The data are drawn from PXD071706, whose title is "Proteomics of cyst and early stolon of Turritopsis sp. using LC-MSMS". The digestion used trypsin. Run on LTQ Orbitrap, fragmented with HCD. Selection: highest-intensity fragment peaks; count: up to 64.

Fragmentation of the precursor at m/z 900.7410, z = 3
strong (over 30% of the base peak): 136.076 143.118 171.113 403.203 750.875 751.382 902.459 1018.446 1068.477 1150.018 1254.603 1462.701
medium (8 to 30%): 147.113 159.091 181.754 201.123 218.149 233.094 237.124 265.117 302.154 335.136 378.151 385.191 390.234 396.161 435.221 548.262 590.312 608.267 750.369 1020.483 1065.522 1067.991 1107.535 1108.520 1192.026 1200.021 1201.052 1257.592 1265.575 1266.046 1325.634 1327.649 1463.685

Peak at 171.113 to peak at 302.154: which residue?
For a gap of 131.041, the match is methionine (M), with residue mass 131.040.

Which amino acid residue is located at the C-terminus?
K (lysine).

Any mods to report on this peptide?
Yes, it is modified: carbamidomethylation on C8.

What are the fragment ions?
147.113: y1 +K, 218.149: y2 +A, 390.234: y4 +TA, 590.312: y6 +AE, 1020.483: y10, 1107.535: y11 +S, 1254.603: y12 +F, 1325.634: y13 +A, 1462.701: y14 +H, 1018.446: y18++, 1067.991: y19++ +V, 1200.021: y21++ +TY, 1265.575: y22++ +M, 171.113: b2 +AV, 302.154: b3 +M, 403.203: b4 +T, 201.123: y2-NH3, 385.191: b4-H2O, 548.262: b5-H2O, 143.118: a2, 233.094: int MT, 237.124: int TY-CO, 265.117: int TY, 378.151: int MTY-H2O, 396.161: int MTY, 136.076: immonium Y

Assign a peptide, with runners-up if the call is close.
- AVMTYVSC(+57.02)YYHAFSSSQQAETAAK - confident, 99%

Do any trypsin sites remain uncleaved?
It has none.